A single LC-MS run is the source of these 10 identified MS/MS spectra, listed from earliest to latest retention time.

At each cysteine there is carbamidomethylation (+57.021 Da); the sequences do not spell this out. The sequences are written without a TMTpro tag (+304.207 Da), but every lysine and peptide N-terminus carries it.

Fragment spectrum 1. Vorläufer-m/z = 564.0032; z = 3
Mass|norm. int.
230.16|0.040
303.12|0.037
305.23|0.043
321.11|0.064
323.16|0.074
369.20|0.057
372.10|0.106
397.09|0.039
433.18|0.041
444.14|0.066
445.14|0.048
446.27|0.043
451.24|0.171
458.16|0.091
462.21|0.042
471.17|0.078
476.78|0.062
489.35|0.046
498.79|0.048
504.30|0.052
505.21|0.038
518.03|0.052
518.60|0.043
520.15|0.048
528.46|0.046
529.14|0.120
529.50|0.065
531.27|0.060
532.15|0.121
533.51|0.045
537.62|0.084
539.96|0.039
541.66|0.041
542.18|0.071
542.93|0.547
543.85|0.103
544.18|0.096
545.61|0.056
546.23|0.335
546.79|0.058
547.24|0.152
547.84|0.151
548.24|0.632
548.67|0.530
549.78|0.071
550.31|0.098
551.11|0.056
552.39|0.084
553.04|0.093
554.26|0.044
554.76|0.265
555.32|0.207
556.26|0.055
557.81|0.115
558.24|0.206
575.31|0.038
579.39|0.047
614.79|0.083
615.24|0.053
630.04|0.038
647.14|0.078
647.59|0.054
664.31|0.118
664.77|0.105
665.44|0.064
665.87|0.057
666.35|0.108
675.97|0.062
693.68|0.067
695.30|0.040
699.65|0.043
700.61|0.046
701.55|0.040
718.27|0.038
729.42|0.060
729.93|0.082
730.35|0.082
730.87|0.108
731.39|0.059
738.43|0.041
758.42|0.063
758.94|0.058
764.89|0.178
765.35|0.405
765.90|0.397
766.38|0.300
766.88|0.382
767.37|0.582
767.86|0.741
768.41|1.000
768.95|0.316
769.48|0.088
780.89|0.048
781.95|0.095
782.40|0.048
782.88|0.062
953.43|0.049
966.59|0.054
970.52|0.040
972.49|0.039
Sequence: KTNYLVMGR [strong]
Modifications: only the fixed ones | Mass error: -0.9 ppm | Backbone bonds with an ion: 6 of 8 | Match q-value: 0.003 | Source protein: Replication factor C subunit 1 (RFC1, P35251)
Fragment annotation: 462.21 (y4); 575.31 (y5); 614.79 (b5^2+); 664.31 (b6^2+); 730.35 (b7^2+); 738.43 (y6); 953.43 (y8)

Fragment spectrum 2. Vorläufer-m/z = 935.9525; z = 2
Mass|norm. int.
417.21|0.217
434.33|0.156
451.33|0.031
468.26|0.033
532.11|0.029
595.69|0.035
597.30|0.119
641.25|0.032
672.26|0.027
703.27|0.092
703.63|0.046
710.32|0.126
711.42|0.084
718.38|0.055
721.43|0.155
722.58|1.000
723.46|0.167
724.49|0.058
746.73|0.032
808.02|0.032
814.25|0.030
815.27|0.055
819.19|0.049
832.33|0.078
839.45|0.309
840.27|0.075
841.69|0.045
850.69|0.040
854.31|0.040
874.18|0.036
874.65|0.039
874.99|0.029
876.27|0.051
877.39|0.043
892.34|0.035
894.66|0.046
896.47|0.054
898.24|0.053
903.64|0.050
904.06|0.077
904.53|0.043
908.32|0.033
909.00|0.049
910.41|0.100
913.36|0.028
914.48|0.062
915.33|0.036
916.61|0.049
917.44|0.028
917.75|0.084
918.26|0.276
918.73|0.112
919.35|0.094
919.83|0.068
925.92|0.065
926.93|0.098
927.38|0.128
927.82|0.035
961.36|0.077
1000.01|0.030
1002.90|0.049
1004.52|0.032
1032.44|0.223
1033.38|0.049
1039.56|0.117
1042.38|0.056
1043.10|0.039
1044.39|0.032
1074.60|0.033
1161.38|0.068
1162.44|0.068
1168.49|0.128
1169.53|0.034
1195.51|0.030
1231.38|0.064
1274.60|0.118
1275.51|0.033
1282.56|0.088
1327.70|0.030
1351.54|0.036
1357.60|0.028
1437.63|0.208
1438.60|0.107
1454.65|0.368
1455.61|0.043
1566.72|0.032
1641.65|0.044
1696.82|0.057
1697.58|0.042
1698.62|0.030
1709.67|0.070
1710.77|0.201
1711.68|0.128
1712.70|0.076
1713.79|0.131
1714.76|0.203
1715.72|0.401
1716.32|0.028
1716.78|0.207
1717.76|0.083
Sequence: EYLEAEENGDLER [very strong]
Modifications: only the fixed ones | Mass error: -0.7 ppm | Backbone bonds with an ion: 11 of 12 | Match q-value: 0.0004 | Source protein: Splicing factor ESS-2 homolog (ESS2, Q96DF8)
Fragment annotation: 417.21 (y3); 434.33 (b1); 532.11 (y4); 597.30 (b2); 703.27 (y6); 710.32 (b3); 815.27 (y7-NH3); 832.33 (y7); 839.45 (b4); 840.27 (b4 13C); 910.41 (b5); 926.93 (parent-H2O^2+); 961.36 (y8); 1032.44 (y9); 1033.38 (y9 13C); 1039.56 (b6); 1168.49 (b7); 1169.53 (b7 13C); 1274.60 (y11); 1275.51 (y11 13C); 1282.56 (b8); 1437.63 (y12); 1438.60 (y12 13C); 1454.65 (b10); 1455.61 (b10 13C); 1696.82 (b12)

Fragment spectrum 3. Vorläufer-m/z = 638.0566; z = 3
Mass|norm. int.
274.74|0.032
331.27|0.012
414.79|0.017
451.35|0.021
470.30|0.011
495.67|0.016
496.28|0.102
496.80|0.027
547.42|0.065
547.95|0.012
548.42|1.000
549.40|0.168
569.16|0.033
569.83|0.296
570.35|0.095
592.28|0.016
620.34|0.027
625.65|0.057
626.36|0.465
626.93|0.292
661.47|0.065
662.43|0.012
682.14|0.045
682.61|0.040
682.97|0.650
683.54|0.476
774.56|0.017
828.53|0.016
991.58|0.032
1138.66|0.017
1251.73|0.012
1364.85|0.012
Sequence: QLPNAYFLLPK [very strong]
Modifications: only the fixed ones | Mass error: +0.0 ppm | Backbone bonds with an ion: 6 of 10 | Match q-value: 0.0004 | Source protein: Transmembrane protein 131-like (TMEM131L, A2VDJ0)
Fragment annotation: 274.74 (y2^2+); 451.35 (y1); 496.28 (b6^2+); 548.42 (y2); 549.40 (y2 13C); 569.83 (b7^2+); 626.36 (b8^2+); 661.47 (y3); 662.43 (y3 13C); 682.97 (b9^2+); 774.56 (y4); 828.53 (b5); 991.58 (b6); 1138.66 (b7); 1251.73 (b8); 1364.85 (b9)

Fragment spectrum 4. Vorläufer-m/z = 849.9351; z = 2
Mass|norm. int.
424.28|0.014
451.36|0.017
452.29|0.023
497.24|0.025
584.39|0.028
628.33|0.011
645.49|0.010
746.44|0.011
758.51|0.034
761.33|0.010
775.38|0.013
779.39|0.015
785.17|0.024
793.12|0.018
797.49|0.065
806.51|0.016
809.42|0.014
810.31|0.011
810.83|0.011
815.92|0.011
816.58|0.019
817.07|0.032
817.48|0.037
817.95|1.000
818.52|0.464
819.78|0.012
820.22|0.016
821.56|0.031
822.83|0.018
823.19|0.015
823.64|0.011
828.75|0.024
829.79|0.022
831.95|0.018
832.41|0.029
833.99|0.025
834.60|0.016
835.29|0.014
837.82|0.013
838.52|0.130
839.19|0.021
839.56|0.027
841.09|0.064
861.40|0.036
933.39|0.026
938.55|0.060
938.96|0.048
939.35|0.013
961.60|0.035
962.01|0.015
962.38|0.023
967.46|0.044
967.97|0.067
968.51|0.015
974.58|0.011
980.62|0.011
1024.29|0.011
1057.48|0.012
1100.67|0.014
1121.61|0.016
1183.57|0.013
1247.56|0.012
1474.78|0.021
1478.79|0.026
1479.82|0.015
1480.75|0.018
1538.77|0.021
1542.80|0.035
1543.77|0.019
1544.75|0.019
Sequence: FM(ox)FDLFQQFR [strong]
Modifications: oxidation on M2 | Mass error: -0.2 ppm | Backbone bonds with an ion: 2 of 9 | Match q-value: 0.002
Fragment annotation: 452.29 (b1); 821.56 (y6-NH3); 838.52 (y6); 841.09 (parent-H2O^2+); 861.40 (b4)

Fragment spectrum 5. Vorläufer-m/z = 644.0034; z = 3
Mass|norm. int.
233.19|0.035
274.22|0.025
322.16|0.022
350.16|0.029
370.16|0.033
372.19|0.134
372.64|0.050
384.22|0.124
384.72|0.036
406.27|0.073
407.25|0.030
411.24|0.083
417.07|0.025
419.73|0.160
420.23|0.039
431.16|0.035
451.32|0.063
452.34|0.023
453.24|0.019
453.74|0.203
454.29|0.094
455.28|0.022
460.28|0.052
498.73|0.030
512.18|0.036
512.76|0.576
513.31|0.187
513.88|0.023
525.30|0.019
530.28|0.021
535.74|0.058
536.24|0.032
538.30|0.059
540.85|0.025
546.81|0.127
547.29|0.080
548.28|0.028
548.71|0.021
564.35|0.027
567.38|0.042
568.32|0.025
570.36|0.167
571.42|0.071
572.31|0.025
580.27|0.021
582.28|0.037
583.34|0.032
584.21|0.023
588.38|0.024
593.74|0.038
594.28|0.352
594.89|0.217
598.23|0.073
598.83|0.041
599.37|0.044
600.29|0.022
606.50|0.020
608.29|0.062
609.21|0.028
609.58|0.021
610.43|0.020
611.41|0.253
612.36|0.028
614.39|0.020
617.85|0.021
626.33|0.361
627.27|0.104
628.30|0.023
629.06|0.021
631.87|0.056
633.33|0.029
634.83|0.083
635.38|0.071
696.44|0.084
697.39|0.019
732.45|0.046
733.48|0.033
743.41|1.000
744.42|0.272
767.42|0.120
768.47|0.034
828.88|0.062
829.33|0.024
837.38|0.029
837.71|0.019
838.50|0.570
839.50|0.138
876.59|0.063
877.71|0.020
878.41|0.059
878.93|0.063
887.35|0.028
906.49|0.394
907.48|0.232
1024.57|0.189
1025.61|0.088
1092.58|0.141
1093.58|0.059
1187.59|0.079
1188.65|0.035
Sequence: YVEAAWYPWWVR [very strong]
Modifications: only the fixed ones | Mass error: -0.8 ppm | Backbone bonds with an ion: 8 of 11 | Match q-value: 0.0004 | Source protein: Valine--tRNA ligase, mitochondrial (VARS2, Q5ST30)
Fragment annotation: 274.22 (y2); 372.19 (y5^2+); 384.22 (b4^2+); 419.73 (b5^2+); 453.74 (y6^2+); 460.28 (y3); 512.76 (b6^2+); 546.81 (y7^2+); 567.38 (b2); 582.28 (y8^2+); 594.28 (b7^2+); 617.85 (y9^2+); 696.44 (b3); 697.39 (b3 13C); 743.41 (y5); 744.42 (y5 13C); 767.42 (b4); 768.47 (b4 13C); 838.50 (b5); 839.50 (b5 13C); 906.49 (y6); 907.48 (y6 13C); 1024.57 (b6); 1025.61 (b6 13C); 1092.58 (y7); 1093.58 (y7 13C); 1187.59 (b7); 1188.65 (b7 13C)

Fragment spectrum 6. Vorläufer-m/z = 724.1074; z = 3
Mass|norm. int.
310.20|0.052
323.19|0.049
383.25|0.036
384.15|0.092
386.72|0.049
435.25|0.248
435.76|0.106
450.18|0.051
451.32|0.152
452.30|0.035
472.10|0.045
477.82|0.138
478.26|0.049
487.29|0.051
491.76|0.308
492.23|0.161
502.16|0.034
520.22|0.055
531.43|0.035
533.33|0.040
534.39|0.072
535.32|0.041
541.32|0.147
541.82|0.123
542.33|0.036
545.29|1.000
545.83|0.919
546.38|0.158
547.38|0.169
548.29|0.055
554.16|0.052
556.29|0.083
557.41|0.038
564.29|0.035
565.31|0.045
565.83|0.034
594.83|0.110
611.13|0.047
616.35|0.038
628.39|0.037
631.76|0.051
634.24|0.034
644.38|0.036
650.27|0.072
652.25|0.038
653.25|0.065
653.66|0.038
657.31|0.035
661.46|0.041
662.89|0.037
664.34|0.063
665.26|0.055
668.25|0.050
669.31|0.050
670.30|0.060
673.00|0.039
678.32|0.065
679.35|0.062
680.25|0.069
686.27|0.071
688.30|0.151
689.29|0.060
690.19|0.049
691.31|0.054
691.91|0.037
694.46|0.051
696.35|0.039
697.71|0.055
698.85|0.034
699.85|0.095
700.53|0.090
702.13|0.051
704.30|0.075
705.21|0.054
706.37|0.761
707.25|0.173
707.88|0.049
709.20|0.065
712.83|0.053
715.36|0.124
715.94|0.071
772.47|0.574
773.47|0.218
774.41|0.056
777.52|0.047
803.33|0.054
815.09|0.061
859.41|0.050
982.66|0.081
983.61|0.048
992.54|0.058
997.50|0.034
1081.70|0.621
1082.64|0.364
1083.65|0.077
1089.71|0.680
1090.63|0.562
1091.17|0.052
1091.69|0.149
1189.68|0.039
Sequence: ELPQPLVPPLLLPHFR [very strong]
Modifications: only the fixed ones | Mass error: +0.2 ppm | Backbone bonds with an ion: 7 of 15 | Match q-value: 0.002 | Source protein: Rho GTPase-activating protein 9 (ARHGAP9, Q9BRR9)
Fragment annotation: 541.32 (b7^2+); 545.29 (y9^2+); 547.38 (b2); 548.29 (b2 13C); 556.29 (y4); 557.41 (y4 13C); 594.83 (y10^2+); 644.38 (b3); 699.85 (y12^2+); 772.47 (b4); 773.47 (b4 13C); 982.66 (b6); 983.61 (b6 13C); 992.54 (y8); 1081.70 (b7); 1082.64 (b7 13C); 1089.71 (y9); 1090.63 (y9 13C)

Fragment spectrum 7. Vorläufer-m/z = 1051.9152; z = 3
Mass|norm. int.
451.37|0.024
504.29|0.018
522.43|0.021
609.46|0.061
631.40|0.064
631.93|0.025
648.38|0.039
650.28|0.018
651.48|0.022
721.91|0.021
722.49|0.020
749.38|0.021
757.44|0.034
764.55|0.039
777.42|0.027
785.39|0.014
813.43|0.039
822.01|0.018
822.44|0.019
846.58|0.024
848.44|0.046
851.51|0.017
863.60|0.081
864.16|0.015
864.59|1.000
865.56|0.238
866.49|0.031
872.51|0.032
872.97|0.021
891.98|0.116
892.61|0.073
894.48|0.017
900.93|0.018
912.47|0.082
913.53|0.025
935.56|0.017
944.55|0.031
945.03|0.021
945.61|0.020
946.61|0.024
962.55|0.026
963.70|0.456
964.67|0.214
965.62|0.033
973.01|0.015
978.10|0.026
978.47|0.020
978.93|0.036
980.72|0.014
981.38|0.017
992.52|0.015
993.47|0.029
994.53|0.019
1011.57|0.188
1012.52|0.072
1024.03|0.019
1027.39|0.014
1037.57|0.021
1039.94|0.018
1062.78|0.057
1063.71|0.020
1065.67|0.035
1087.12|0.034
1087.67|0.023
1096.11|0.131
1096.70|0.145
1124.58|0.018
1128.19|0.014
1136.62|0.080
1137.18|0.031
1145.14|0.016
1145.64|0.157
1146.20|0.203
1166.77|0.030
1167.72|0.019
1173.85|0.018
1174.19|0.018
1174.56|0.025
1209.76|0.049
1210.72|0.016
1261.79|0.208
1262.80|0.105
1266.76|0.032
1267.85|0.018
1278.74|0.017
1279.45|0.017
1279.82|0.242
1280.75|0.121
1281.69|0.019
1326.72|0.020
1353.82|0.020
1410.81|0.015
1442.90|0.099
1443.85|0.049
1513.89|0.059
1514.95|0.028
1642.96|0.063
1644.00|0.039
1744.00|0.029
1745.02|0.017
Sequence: GAAFLSITTIYAETGSGFVVPSASAK [very strong]
Modifications: only the fixed ones | Mass error: -0.5 ppm | Backbone bonds with an ion: 18 of 25 | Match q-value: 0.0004 | Source protein: 2,4-dienoyl-CoA reductase [(3E)-enoyl-CoA-producing], mitochondrial (DECR1, Q16698)
Fragment annotation: 451.37 (y1); 522.43 (y2); 609.46 (y3); 651.48 (b4); 764.55 (b5); 846.58 (y6-H2O); 863.60 (b14-H2O^2+); 864.59 (y6); 865.56 (y6 13C); 872.51 (b14^2+); 891.98 (b15-H2O^2+); 944.55 (b16^2+); 963.70 (y7); 1062.78 (y8); 1063.71 (y8 13C); 1065.67 (b8); 1136.62 (b20-H2O^2+); 1145.64 (b20^2+); 1166.77 (b9); 1167.72 (b9 13C); 1209.76 (y9); 1210.72 (y9 13C); 1261.79 (b10-H2O); 1262.80 (b10-H2O 13C); 1266.76 (y10); 1267.85 (y10 13C); 1279.82 (b10); 1280.75 (b10 13C); 1353.82 (y11); 1442.90 (b11); 1443.85 (b11 13C); 1513.89 (b12); 1514.95 (b12 13C); 1642.96 (b13); 1644.00 (b13 13C); 1744.00 (b14); 1745.02 (b14 13C)

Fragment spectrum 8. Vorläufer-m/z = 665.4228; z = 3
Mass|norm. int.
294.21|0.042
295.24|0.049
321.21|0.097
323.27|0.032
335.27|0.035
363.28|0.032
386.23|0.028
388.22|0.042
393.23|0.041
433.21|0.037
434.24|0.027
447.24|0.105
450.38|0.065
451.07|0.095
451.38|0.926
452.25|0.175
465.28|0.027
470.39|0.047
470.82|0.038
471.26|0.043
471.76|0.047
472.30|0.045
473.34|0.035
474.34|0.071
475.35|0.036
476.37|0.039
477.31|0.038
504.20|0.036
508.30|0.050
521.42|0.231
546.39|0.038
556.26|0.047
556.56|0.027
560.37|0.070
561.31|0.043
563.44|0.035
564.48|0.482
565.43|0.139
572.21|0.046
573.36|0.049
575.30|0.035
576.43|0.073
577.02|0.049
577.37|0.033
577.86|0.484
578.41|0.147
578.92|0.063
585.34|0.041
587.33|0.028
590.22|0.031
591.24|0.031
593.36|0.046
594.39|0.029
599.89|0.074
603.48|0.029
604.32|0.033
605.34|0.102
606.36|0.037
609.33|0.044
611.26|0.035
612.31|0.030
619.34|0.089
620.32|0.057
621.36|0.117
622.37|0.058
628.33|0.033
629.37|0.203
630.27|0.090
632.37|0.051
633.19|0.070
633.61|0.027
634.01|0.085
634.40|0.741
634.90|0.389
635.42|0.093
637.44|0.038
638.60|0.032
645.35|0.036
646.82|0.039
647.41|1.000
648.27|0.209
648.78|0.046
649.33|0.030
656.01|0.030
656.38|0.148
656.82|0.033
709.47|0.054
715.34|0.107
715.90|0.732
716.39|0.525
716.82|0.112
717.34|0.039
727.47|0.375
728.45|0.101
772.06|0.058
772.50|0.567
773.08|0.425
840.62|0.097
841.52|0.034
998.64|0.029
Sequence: AALPGLDVLIYLK [strong]
Modifications: only the fixed ones | Mass error: -0.4 ppm | Backbone bonds with an ion: 7 of 12 | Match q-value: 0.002 | Source protein: Nucleolar protein 14 (NOP14, P78316)
Fragment annotation: 447.24 (b2); 451.38 (y1); 452.25 (y1 13C); 521.42 (b8^2+); 560.37 (b3); 564.48 (y2); 565.43 (y2 13C); 577.86 (b9^2+); 634.40 (b10^2+); 715.90 (b11^2+); 727.47 (y3); 728.45 (y3 13C); 772.50 (b12^2+); 840.62 (y4); 841.52 (y4 13C)

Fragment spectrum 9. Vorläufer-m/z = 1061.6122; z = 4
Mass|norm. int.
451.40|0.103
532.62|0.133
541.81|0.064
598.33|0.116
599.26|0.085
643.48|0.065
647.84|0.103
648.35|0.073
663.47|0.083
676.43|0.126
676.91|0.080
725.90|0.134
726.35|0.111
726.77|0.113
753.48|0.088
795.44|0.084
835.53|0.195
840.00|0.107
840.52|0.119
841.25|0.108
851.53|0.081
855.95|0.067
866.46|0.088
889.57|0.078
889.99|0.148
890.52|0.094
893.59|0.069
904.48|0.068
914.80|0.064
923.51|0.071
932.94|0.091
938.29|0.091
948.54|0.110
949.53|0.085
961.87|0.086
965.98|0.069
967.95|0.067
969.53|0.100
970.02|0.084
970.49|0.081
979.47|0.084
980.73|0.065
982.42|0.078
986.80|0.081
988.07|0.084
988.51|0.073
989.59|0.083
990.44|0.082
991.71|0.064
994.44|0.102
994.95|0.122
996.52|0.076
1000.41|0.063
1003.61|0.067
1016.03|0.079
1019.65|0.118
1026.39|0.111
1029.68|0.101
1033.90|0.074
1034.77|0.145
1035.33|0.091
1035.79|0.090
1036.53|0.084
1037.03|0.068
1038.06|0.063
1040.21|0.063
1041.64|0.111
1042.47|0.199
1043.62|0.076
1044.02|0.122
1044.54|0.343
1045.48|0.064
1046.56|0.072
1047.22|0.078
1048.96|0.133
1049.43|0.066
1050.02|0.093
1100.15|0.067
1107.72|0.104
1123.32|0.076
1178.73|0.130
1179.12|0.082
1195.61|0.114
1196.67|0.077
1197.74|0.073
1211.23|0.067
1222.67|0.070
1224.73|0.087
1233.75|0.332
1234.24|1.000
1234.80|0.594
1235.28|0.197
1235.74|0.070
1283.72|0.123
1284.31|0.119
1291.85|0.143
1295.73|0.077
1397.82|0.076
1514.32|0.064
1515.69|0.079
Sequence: FM(ox)PVSSLIVGVDLVPIKPLPNVVTLQQDITTER [strong]
Modifications: oxidation on M2 | Mass error: -0.0 ppm | Backbone bonds with an ion: 6 of 32 | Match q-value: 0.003 | Source protein: pre-rRNA 2'-O-ribose RNA methyltransferase FTSJ3 (FTSJ3, Q8IY81)
Fragment annotation: 795.44 (b4); 969.53 (b6); 994.95 (b16^2+); 1195.61 (b8); 1196.67 (b8 13C); 1233.75 (y19^2+); 1283.72 (y20^2+)

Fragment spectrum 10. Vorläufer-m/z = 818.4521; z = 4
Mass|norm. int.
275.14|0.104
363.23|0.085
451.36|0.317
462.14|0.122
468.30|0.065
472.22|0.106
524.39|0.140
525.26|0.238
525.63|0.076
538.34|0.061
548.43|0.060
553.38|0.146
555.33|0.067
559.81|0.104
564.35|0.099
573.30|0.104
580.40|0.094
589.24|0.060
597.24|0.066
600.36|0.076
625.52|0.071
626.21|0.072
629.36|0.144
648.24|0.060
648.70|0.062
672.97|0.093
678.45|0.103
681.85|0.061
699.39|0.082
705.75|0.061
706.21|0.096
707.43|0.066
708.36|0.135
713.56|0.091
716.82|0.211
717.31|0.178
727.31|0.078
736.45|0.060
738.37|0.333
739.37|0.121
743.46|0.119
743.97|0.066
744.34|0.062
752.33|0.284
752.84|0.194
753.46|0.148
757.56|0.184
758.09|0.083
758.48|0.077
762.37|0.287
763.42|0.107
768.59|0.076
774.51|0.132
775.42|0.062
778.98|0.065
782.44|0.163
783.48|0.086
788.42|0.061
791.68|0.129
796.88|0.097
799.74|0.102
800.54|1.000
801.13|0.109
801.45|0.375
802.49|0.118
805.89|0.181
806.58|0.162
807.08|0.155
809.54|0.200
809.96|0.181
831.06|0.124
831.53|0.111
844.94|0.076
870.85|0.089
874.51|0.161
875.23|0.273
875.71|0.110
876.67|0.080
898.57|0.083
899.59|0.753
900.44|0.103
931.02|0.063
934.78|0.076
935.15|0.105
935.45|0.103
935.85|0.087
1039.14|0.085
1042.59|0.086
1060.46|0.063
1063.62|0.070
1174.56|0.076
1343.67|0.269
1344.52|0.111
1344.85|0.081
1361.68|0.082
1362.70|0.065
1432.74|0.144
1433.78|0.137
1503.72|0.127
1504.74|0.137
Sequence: STSQNLDSGTDLSFPWILNVLNLK [strong]
Modifications: only the fixed ones | Mass error: +0.0 ppm | Backbone bonds with an ion: 12 of 23 | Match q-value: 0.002 | Source protein: Retinoblastoma-associated protein (RB1, P06400)
Fragment annotation: 451.36 (y1); 564.35 (y2); 580.40 (b3); 678.45 (y3); 708.36 (b4); 757.56 (y10^2+); 762.37 (b12^2+); 774.51 (y4-NH3); 775.42 (y4-NH3 13C); 791.68 (y4); 805.89 (b13^2+); 831.06 (y11^2+); 874.51 (y12^2+); 931.02 (y13^2+); 935.45 (b6); 1039.14 (y15^2+)

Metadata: Organism of origin: Homo sapiens. The proteins had been digested by trypsin. Fragmentation was carried out by CID. Expect fragment mass errors of up to 0.5 m/z.